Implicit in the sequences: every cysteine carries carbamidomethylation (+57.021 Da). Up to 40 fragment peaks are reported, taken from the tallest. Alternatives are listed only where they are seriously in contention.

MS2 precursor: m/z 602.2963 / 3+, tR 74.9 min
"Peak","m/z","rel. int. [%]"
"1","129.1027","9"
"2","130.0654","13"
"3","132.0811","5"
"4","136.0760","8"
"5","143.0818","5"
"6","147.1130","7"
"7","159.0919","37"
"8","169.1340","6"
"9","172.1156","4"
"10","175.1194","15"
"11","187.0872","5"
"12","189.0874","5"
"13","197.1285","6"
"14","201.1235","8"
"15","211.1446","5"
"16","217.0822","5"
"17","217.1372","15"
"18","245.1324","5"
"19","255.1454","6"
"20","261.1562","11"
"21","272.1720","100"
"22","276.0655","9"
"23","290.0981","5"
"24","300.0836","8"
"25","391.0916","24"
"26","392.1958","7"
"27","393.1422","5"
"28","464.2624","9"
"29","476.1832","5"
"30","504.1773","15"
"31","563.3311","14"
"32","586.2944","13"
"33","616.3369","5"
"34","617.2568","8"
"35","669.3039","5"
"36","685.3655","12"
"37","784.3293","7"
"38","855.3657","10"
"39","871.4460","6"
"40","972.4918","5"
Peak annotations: y1 (175.1194); y2 (272.1720); y5 (586.2944); y6 (685.3655); y7 (871.4460); y8 (972.4918); b2 (245.1324); y2-NH3 (255.1454); a2 (217.1372); internal LS (201.1235); internal SSD (290.0981); immonium W (159.0919)
ID: MLSSDLWTWVQADPR
Estimated probability: 0.99
Competing matches: none found
Matched intensity: 50%
Bond coverage: 7 of 14
Order not shown by the fragments: M1-L2, S3-W7, Q11-D13
Probable second peptide in the scan: DCDILLSMADNYMNK/3 at m/z 601.60, with y1 (147.1130); y2 (261.1562); b2 (276.0655); b3 (391.0916); y3 (392.1958); b4 (504.1773); b5 (617.2568); y5 (669.3039); y6 (784.3293); y7 (855.3657)

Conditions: Apparently 1 µg total protein injected on a Q Exactive with a 12 cm column at room temperature; acetic acid may have been used in extraction. Protease used: trypsin. These are HCD spectra.